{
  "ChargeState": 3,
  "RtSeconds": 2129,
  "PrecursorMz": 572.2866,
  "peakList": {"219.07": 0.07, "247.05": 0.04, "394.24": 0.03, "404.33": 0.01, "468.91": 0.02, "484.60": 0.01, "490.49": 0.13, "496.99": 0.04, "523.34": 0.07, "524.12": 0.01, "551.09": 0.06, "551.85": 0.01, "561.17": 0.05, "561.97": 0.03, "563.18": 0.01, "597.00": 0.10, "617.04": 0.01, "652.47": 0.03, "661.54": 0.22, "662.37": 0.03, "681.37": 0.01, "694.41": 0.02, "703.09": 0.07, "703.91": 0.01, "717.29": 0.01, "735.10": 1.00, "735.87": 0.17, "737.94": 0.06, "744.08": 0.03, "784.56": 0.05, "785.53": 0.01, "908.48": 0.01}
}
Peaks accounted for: [(694.41, "y5"), (496.99, "y9^2+"), (597.00, "y11^2+ +AE"), (661.54, "y12^2+ +E"), (735.10, "y13^2+ +M[+15.9949]"), (490.49, "y13^3+"), (784.56, "y14^2+ +V"), (247.05, "b2 +FV"), (394.24, "b3 +M[+15.9949]"), (523.34, "b4 +E"), (908.48, "b9"), (652.47, "y12-18^2+"), (219.07, "a2")]
Putative peptide: FVM[+15.9949]EAEGGAIEVYRK (very high)
Intensity explained: 74%; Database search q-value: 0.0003

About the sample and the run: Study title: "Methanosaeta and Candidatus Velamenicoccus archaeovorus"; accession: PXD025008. Sample details: run type: fraction series; organism: Methanosaeta and Candidatus Velamenicoccus archaeovorus (enrichment culture); material: cells; medium: methanogenic medium with limonene as carbon source; fraction: gel slice 10. Protease used: trypsin. MS/MS on LTQ Orbitrap Velos, fragmentation by CID. Fragment masses are of low resolution, good to about 0.5 m/z.